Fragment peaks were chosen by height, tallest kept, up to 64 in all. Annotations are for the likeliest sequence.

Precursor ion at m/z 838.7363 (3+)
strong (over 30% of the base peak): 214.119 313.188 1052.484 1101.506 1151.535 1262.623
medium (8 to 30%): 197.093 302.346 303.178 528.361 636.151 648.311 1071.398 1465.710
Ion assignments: y3 at 303.178 | y6 at 648.311 | y9 at 1052.484 | y11 at 1262.623 | y20^2+ at 1101.506 | b2 at 214.119 | b3 at 313.188 | b11 at 1151.535 | b2-17 at 197.093
Suggested sequence: VNVVDVDGDHTTPIEQFECLAGR
Est. probability: 90%
Other possibilities: none in contention
Modified residues: none; Precursor mass error: +0.6 ppm; Share of listed intensity explained: 80%; Backbone bonds with an ion: 7 of 22; Protein match: Secreted protein (BV898_18538, A0A9X6NH37); Protein positions: 110-132; Neutral mass: 2513.187 Da; Order not shown by the fragments: V1-N2, V4-T11, P13-I14, E15-F17, E18-L20, A21-R23

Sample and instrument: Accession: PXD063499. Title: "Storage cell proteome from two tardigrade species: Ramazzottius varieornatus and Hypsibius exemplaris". Species listed for the study: Ramazzottius varieornatus and Hypsibius exemplaris. Two tardigrade species with different desiccation tolerance were compared by proteomics of their isolated storage cells, aiming to identify protein differences that could explain the tolerance disparity. Storage cells were isolated from starved adult animals of each species. Protease used: trypsin. The measurements used Orbitrap Exploris 480 as the mass spectrometer and HCD for fragmentation.